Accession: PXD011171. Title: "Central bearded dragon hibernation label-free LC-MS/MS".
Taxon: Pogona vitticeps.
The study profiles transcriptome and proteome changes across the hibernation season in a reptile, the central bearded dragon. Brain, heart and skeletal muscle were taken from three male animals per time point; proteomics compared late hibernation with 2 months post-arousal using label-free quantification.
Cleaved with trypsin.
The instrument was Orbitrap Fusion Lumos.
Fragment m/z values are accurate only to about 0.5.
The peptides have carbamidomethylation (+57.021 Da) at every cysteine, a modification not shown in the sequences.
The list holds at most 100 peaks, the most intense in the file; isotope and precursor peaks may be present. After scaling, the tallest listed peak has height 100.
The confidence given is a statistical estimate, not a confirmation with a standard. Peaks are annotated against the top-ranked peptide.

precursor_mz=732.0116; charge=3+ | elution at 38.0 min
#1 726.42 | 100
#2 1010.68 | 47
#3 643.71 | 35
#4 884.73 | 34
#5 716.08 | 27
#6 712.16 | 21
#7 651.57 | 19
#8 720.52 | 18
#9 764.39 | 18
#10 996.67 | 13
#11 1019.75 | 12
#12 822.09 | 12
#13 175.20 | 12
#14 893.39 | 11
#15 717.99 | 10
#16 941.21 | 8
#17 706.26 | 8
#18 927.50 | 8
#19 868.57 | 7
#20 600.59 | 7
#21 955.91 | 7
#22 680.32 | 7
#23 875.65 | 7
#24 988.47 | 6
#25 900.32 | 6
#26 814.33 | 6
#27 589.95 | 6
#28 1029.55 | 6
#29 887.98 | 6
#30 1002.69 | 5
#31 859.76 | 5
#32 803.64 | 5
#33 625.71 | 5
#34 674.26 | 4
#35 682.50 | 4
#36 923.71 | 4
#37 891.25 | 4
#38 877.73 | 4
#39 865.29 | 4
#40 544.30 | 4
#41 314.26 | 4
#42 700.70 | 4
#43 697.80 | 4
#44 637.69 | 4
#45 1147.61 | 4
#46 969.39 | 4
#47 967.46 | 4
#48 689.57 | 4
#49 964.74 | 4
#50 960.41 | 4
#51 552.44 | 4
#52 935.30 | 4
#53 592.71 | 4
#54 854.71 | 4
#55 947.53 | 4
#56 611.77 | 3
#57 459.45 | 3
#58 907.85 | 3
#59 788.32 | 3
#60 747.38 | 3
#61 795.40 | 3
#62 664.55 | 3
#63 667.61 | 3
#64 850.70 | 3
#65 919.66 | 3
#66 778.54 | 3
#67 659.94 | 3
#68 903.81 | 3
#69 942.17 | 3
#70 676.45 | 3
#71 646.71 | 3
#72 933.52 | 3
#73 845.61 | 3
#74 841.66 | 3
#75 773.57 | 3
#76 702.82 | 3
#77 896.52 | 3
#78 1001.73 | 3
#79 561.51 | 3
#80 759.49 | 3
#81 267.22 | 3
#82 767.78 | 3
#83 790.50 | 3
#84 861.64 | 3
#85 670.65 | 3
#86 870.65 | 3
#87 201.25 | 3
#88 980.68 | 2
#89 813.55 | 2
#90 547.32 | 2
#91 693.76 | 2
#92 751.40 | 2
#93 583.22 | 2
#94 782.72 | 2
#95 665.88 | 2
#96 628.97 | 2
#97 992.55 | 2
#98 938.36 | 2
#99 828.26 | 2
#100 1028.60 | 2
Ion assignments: 175.20 is y1 +R | 651.57 is y10++ | 716.08 is y11++ +E | 822.09 is y13++ +PD | 643.71 is y15+++ +ER | 267.22 is b2 +HE | 552.44 is b4 +ER | 764.39 is b6 +PD | 893.39 is b7 +E | 1010.68 is b16++
Best hit: HEERPDEHGYISREFHR
P(correct): 99%
Chemical formula: C94H136N32O30
Calculated mass: 2193.0100 Da
Error: +1.3 ppm
Share of listed intensity explained: 26%
Cleavages seen: 5 of 16
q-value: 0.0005
Measured neutral mass: 2193.013 Da
Order not shown by the fragments: H1-E2, E3-R4, P5-D6, H8-H16